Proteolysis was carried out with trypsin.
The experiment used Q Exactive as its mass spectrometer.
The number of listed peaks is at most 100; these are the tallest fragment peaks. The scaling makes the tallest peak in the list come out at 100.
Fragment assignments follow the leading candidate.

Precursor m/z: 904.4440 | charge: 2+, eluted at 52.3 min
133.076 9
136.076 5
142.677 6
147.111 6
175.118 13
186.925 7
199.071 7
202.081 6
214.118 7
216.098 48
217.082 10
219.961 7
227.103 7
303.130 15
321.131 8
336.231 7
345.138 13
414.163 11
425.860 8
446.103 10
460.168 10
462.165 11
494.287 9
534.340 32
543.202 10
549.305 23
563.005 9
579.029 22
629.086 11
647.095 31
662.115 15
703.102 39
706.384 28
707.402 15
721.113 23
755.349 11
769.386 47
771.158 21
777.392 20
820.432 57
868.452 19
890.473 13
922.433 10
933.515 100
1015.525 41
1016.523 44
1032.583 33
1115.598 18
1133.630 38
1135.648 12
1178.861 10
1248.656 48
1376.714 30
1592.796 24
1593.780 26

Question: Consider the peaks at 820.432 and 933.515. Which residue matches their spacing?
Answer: Taking the difference yields 113.083, in agreement with leucine or isoleucine (L/I), residue mass 113.084.

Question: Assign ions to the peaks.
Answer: 175.118 -> y1, 199.071 -> b2-NH3, 216.098 -> b2, 217.082 -> internal-SE, 303.130 -> b3, 345.138 -> internal-QSE, 414.163 -> b4-H2O, 460.168 -> internal-SEQD, 534.340 -> y4, 543.202 -> b5-NH3, 706.384 -> y6, 820.432 -> y7, 933.515 -> y8, 1032.583 -> y9, 1133.630 -> y10, 1248.656 -> y11, 1376.714 -> y12, 1592.796 -> y14

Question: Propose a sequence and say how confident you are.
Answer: SQSEQDTVLNGDFIVR 99%

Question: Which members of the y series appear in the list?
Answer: y1, y4, y6, y7, y8, y9, y10, y11, y12 and y14.

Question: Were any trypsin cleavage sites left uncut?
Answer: None present.

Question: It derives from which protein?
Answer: Inter alpha-trypsin inhibitor, heavy chain 4 (Itih4, A6X935), residues 225 to 240.

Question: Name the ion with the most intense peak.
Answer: The annotation at m/z 933.515 is y8, which stands for the last 8 residues (LNGDFIVR), charge 1+.